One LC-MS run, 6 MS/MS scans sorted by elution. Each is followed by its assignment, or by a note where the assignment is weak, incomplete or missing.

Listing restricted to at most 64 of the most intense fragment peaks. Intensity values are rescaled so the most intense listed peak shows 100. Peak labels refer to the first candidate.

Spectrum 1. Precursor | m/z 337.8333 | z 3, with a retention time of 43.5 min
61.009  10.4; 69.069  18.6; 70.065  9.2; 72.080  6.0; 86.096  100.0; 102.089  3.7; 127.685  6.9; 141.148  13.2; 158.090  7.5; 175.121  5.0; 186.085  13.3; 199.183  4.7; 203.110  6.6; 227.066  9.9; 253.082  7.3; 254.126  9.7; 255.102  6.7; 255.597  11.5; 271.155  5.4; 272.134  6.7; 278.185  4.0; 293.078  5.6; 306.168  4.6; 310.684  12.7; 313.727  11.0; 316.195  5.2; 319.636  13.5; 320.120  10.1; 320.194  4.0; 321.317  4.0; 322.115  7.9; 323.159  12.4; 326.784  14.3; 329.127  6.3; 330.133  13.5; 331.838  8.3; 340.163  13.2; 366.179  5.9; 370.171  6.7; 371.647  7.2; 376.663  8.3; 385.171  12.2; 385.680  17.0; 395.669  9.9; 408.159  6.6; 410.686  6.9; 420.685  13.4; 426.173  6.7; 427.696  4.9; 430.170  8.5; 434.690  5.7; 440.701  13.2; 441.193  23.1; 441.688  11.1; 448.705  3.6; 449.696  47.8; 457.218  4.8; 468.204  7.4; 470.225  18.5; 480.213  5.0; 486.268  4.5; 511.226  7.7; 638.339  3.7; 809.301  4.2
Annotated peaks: no assignments
Candidate: no peptide assigned

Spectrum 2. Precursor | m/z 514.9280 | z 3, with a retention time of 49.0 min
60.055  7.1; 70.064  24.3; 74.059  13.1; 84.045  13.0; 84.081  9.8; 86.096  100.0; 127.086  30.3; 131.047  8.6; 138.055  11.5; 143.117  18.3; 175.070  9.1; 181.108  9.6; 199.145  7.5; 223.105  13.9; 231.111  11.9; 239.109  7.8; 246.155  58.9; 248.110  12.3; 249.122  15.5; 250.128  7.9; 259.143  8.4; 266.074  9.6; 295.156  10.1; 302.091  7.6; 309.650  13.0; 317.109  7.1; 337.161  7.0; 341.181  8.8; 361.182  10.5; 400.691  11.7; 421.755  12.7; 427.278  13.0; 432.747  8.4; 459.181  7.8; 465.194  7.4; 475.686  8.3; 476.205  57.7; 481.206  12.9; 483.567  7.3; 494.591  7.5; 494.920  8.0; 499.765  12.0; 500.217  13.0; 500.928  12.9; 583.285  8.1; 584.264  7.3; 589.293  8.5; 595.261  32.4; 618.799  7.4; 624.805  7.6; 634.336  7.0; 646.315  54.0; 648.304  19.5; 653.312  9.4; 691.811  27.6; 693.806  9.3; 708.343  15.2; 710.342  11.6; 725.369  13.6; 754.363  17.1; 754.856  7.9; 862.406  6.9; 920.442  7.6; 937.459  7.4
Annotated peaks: no assignments
Candidate: no peptide assigned

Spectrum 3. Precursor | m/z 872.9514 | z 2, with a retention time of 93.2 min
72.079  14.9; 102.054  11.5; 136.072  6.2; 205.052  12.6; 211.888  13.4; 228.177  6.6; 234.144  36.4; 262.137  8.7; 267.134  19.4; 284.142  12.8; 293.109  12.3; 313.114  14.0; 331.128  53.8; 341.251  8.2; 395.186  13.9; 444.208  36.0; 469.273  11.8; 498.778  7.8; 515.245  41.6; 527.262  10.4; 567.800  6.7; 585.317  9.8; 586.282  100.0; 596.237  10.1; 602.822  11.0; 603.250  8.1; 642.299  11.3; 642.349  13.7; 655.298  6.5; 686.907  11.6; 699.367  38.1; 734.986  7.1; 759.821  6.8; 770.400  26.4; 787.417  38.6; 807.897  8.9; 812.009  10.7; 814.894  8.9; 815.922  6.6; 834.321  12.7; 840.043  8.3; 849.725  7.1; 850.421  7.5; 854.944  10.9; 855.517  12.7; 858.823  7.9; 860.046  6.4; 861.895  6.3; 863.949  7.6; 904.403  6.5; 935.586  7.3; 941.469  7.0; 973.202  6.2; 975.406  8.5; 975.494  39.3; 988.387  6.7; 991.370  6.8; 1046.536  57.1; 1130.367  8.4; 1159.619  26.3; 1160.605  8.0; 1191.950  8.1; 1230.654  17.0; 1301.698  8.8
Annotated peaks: no assignments
Candidate: unassigned

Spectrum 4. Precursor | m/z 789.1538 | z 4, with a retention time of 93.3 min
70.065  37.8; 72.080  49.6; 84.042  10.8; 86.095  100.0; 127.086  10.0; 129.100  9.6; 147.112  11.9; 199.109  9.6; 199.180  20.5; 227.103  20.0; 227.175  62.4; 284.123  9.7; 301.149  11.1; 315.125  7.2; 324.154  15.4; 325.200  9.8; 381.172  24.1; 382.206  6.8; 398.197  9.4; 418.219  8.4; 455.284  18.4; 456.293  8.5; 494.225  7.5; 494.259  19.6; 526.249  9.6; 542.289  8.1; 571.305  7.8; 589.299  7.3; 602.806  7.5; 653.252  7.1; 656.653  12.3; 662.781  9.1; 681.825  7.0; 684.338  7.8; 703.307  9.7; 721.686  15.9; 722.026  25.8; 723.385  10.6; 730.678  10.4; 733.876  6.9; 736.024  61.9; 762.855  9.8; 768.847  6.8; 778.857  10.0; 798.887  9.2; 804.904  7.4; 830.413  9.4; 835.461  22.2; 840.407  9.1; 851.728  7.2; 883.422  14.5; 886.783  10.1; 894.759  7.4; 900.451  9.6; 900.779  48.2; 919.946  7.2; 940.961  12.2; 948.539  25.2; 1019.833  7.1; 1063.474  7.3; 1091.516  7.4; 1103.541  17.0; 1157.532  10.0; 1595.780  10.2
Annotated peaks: no assignments
Candidate: no reliable match

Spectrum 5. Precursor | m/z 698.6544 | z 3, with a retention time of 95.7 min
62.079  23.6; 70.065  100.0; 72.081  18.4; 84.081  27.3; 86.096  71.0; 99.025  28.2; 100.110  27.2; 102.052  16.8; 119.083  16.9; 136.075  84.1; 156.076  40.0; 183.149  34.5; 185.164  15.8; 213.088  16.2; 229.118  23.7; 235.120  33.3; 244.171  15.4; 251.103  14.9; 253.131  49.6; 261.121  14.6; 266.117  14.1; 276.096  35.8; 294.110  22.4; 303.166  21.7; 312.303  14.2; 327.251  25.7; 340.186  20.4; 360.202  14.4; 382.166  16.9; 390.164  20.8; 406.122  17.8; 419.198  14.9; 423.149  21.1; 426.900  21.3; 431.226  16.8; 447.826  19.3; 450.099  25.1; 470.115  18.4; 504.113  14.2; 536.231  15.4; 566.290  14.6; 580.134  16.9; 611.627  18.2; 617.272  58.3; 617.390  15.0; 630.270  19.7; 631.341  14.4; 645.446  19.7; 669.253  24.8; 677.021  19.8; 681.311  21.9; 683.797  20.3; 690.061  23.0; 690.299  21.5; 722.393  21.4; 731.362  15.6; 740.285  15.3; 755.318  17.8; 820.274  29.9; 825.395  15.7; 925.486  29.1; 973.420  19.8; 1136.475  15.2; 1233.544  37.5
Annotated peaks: no assignments
Candidate: unassigned

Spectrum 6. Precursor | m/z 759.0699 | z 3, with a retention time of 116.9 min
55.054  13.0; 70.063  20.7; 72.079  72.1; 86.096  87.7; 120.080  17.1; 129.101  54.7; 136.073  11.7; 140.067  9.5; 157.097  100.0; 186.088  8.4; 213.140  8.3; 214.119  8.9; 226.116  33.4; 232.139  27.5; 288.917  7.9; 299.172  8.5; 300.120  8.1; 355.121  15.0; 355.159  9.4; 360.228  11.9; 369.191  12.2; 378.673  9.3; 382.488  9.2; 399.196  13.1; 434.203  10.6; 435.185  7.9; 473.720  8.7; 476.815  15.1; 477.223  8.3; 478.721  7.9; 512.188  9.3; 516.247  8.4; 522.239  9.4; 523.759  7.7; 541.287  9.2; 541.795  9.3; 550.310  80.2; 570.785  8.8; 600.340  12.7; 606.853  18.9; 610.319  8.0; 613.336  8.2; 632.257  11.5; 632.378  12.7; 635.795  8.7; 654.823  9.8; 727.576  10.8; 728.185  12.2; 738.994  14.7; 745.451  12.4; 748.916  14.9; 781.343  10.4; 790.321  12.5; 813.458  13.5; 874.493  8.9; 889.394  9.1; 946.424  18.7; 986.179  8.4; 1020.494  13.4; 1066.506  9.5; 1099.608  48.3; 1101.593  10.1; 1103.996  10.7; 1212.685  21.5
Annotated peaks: no assignments
Candidate: unassigned

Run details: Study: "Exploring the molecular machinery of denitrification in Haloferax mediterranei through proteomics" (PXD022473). Taxonomy: Haloferax mediterranei ATCC 33500. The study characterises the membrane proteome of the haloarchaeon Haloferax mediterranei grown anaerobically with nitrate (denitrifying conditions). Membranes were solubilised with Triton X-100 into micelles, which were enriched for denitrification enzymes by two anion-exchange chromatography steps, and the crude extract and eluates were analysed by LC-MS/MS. Sample conditions: strain: R-4 (ATCC 33500); material: membrane fraction (detergent micelles); genotype: wild type; treatment: anaerobic with 50 mM nitrate (denitrifying); time: 6 days anaerobic incubation; medium: 20% salt water with 0.5% yeast extract; extract: Triton X-100 solubilised membrane proteins; method: reversed-phase peptide LC, positive ESI QTOF, Auto MS/MS. Digestion was done with trypsin. Acquired with CID fragmentation.